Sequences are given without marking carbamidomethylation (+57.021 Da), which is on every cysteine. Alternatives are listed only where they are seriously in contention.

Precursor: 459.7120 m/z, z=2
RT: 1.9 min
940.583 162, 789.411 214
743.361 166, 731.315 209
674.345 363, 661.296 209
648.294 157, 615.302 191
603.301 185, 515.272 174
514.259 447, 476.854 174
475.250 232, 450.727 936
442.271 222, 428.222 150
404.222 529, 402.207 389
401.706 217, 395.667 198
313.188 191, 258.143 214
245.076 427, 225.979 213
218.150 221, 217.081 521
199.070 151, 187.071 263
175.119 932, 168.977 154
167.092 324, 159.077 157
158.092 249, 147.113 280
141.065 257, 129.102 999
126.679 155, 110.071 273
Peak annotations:
  147.113 y1 +K
  218.150 y2 +A
  475.250 y5 +AAD
  603.301 y6 +Q
  674.345 y7 +A
  245.076 b2 +DE
  129.102 y1-H2O
  217.081 a2
Possible sequences:
* DEAQAADAK - secure, 99%
Mods: none
Elemental formula: C36H59N11O17
Explained intensity: 28%
Backbone bonds with an ion: 5 of 8
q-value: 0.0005
Order not fixed by the main ion series: D1-E2, A5-D7

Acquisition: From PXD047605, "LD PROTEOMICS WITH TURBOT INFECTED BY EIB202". Biological source: Scophthalmus maximus. Recorded for this sample: material: liver lipid droplets; time: 48 hours post-injection; treatment: PBS injection (control). Proteolysis was carried out with trypsin. MS2 spectra: HCD, acquired on Q Exactive HF.